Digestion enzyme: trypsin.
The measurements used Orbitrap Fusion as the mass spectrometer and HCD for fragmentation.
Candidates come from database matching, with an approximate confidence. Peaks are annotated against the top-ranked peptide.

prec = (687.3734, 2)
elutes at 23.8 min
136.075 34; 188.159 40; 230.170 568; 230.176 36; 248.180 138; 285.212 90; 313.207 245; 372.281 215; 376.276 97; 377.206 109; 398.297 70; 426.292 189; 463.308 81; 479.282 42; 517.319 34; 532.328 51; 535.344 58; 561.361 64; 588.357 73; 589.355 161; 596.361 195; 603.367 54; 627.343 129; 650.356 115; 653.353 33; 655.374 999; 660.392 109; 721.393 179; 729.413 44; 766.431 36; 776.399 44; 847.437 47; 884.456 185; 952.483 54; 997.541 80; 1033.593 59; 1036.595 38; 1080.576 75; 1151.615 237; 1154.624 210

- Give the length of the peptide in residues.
  It contains 7 residues.

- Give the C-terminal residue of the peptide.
  Lysine, symbol K.

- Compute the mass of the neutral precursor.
  Result 1372.732 Da; calc: (m/z − 1.00728) × 2.

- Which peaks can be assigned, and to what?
  precursor-CH4SO++	655.374
intact tag	230.170
b2-CH4SO+	426.292
y5+	884.456
y4+	721.393
b3-CH4SO+	589.355
b1+	377.206
y1+	376.276
y2+	463.308
y6+	997.541
b5-CH4SO+	847.437
Imm-Y	136.075
b3+	653.353

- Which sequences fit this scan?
  * [TMT6plex]-M[Oxidation]IYEESK[TMT6plex] (98%)

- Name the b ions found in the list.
  b1 and b3.

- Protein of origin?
  Cyclic AMP-responsive element-binding protein 5 (Creb5, A0ABK0LPZ0), residues 1 to 7.